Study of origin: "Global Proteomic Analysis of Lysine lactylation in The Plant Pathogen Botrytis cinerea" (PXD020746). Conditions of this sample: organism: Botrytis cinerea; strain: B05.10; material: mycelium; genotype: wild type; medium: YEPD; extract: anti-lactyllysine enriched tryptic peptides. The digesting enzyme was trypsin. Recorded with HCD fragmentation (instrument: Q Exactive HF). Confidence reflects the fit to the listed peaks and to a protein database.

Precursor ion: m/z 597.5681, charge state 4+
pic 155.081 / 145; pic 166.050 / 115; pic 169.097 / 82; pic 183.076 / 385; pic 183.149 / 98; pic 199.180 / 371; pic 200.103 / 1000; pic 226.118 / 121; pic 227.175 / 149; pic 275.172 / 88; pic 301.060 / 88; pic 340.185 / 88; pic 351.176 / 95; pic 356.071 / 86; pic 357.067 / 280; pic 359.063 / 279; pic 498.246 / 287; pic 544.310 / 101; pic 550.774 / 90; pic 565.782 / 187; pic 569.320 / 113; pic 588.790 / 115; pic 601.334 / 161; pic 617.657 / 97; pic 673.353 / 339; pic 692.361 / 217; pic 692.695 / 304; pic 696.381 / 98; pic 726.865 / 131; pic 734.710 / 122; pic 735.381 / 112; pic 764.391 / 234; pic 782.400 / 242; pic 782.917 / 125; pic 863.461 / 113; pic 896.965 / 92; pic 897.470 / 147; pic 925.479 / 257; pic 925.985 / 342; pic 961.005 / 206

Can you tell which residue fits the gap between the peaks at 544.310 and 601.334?
A difference of 57.024 is observed; it matches glycine (G), residue mass 57.021.

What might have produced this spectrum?
- AQIGPAGGGLIHSVHEVYGPATAGK, confident, 99%

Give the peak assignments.
200.103,b2
183.076,b2-NH3
199.180,internal LI-CO
925.985,y19++ isotope
673.353,y21+++
692.695,y22+++ isotope
925.479,y19++
764.391,y8
692.361,y22+++
961.005,y20++
601.334,y7
227.175,internal LI
897.470,y18++ isotope
155.081,internal GP
726.865,y14++
226.118,internal GPA
863.461,y9
544.310,y6
896.965,y18++
275.172,y3
169.097,internal PA

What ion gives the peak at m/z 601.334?
What appears at m/z 601.334 is y7, namely the last 7 residues (GPATAGK), charge 1+.

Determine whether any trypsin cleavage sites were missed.
No site was missed.

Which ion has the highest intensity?
The peak at m/z 200.103 is b2: the first 2 residues (AQ), charge 1+.

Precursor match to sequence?
Computed m/z 597.5671, giving +1.7 ppm error.